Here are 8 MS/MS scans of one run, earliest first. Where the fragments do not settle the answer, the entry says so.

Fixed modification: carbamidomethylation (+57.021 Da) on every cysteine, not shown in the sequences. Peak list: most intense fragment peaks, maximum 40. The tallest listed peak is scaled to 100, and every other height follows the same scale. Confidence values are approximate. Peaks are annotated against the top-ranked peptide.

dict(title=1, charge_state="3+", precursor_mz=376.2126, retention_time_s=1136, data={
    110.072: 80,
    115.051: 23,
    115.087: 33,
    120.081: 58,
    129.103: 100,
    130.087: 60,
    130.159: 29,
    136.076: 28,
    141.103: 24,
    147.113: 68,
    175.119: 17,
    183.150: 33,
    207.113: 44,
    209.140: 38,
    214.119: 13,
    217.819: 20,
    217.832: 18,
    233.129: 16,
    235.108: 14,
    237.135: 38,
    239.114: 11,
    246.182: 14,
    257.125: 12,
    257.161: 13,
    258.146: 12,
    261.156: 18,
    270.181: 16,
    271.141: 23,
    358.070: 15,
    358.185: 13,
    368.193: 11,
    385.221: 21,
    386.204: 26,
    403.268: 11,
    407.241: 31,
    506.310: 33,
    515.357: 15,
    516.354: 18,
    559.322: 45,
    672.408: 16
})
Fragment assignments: y1-H2O (129.103) | y1-NH3 (130.087) | y1 (147.113) | y2-H2O (257.161) | y2-NH3 (258.146) | internal-LGV (270.181) | y3-H2O (385.221) | y3-NH3 (386.204) | y8++ (506.310) | y5 (559.322) | y6 (672.408)
Suggested sequence: DK[GG]PLGVQQK (confidence 0.99)

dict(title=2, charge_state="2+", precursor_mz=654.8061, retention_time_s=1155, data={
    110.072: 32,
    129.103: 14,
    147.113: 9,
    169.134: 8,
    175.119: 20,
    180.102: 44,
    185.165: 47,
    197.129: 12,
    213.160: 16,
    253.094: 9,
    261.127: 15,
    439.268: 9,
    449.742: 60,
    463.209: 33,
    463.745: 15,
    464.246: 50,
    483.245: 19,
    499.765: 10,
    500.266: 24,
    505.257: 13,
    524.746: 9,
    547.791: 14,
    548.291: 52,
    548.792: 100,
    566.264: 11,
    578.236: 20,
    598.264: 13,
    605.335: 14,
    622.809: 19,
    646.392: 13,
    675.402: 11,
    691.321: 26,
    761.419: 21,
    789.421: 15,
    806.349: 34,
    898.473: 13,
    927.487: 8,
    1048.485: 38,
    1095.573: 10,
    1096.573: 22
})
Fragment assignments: y1 (175.119) | b2-CH4SO (197.129) | b2 (261.127) | b3-CH4SO (439.268) | y3 (463.209) | y7++ (524.746) | y8-CH4SO++ (566.264) | y4 (578.236) | y8++ (598.264) | precursor-CH4SO++ (622.809) | y5 (691.321) | y6 (806.349) | y7 (1048.485)
Suggested sequence: IM[Oxidation]K[GG]DLDQCR (confidence 0.99)

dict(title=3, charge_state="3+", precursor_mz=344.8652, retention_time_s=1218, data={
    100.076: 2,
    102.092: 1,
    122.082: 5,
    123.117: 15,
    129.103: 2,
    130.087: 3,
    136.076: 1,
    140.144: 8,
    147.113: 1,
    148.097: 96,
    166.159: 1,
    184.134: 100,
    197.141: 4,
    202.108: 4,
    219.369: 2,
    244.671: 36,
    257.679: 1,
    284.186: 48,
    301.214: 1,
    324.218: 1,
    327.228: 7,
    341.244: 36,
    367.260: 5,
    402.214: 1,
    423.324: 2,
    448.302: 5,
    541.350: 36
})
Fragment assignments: none
Suggested sequence: GKAVVLM[Oxidation]GK[GG] (confidence 0.50); or GK[GG]AVVLM[Oxidation]GK (confidence 0.10)

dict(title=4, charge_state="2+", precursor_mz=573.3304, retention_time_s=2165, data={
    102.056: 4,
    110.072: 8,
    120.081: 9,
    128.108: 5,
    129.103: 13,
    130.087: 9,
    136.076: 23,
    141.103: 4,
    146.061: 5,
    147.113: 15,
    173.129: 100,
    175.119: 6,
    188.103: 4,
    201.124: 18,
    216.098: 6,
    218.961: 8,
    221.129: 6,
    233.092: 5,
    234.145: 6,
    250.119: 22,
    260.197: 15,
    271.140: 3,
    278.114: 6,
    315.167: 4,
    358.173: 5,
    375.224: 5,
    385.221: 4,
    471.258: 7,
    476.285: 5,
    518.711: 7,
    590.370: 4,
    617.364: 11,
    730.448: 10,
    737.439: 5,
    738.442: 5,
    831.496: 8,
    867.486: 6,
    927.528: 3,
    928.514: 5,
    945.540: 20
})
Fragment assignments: y1-H2O (129.103) | y1-NH3 (130.087) | y1 (147.113) | a2 (173.129) | internal-NT-CO (188.103) | b2 (201.124) | internal-NT (216.098) | y2 (260.197) | b3 (315.167) | internal-K[GG]D (358.173) | y3 (375.224) | internal-LK[GG]D (471.258) | y4 (617.364) | y5 (730.448) | y6 (831.496) | y7-H2O (927.528) | y7-NH3 (928.514) | y7 (945.540)
Suggested sequence: SINTLK[GG]DIK (confidence 0.99)

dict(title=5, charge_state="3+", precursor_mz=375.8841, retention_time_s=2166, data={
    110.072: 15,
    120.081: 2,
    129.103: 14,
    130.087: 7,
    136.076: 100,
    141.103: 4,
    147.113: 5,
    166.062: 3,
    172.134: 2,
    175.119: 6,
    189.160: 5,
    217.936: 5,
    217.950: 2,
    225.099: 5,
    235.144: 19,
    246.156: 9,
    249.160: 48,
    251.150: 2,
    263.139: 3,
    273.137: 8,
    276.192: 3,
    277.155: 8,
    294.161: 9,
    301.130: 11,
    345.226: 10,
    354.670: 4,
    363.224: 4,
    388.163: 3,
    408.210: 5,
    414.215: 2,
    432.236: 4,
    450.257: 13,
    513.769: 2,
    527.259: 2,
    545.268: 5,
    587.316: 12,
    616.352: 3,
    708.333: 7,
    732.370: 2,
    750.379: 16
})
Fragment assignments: y1 (175.119) | y2 (246.156) | b7-NH3++ (432.236) | y4 (616.352)
Suggested sequence: LADPLQK[GG]AR (confidence 0.65)

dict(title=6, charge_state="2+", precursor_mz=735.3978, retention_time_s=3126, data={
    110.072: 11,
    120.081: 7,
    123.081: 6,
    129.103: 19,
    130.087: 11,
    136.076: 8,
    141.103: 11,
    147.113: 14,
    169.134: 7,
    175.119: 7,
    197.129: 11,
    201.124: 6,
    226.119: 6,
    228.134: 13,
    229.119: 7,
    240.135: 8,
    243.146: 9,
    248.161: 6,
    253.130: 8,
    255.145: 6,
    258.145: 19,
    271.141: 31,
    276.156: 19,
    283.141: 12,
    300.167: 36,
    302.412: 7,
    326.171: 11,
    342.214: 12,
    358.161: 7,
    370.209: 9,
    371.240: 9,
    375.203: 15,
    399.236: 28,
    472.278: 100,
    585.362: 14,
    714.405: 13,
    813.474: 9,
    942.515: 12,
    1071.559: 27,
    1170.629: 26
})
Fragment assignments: y1-H2O (129.103) | y1-NH3 (130.087) | y1 (147.113) | internal-PV-CO (169.134) | internal-PV (197.129) | internal-VE-CO (201.124) | internal-VE (229.119) | y2-H2O (258.145) | y2 (276.156) | b2-NH3 (283.141) | b2 (300.167) | internal-PVE (326.171) | internal-K[GG]V (342.214) | internal-VEE (358.161) | a3 (371.240) | b3 (399.236) | y4 (472.278) | y5 (585.362) | y6 (714.405) | y7 (813.474) | y8 (942.515) | y9 (1071.559) | y10 (1170.629)
Suggested sequence: GK[GG]VEEVELPVEK (confidence 0.99)

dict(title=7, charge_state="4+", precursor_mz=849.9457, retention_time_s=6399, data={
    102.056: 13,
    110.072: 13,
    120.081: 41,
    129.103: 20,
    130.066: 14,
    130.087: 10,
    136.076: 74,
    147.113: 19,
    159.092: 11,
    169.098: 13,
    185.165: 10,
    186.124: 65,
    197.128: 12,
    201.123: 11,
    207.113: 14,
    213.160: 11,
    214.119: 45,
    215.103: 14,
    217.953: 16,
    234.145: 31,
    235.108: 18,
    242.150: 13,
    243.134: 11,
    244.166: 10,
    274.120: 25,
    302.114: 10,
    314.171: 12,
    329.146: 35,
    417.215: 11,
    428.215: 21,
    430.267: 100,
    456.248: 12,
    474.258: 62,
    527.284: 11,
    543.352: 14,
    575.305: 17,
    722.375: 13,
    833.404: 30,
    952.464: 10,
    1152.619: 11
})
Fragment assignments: imm. E (102.056) | y1-H2O (129.103) | y1-NH3 (130.087) | y1 (147.113) | a2 (186.124) | b2 (214.119) | y2 (234.145) | internal-VDV (314.171) | b3 (329.146) | b4 (428.215) | y4 (430.267) | b5 (527.284) | y5 (543.352)
Suggested sequence: NVDVVLEDTCTVGEIK[GG]QILENELQIPVSK (confidence 0.90)

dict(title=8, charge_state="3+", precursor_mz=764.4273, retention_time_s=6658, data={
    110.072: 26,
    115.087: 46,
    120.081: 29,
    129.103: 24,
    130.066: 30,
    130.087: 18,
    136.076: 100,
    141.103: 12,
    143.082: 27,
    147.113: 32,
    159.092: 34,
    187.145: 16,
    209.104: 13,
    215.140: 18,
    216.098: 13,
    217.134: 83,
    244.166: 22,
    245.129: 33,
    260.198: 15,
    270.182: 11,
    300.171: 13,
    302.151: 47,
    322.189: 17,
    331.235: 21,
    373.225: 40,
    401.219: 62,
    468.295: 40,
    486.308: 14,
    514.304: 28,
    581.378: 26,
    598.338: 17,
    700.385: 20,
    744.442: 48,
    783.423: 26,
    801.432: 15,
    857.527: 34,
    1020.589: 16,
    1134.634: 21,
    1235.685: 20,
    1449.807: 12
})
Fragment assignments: imm. H (110.072) | a2 (115.087) | imm. F (120.081) | y1-H2O (129.103) | y1-NH3 (130.087) | imm. Y (136.076) | b2 (143.082) | y1 (147.113) | imm. W (159.092) | internal-TL-CO (187.145) | internal-HA (209.104) | internal-TL (215.140) | internal-TN (216.098) | internal-PF-CO (217.134) | internal-PF (245.129) | y2 (260.198) | internal-GVL (270.182) | internal-LW (300.171) | internal-PFG (302.151) | internal-LHA (322.189) | y3 (331.235) | internal-LWT (401.219) | y4 (468.295) | internal-LWTL (514.304) | y5 (581.378) | internal-PFGVLW (700.385) | y6 (744.442) | y7 (857.527) | y8 (1020.589) | y9 (1134.634) | y10 (1235.685) | y12 (1449.807)
Suggested sequence: AAPFGVLWTLTNYLYLHAIK (confidence 0.99)

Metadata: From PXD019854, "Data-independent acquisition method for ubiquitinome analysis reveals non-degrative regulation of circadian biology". The sample derives from Homo sapiens. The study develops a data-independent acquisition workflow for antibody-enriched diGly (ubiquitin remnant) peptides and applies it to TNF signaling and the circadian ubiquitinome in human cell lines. Enzyme used for proteolysis: trypsin. Acquisition details: instrument Q Exactive, fragmentation HCD.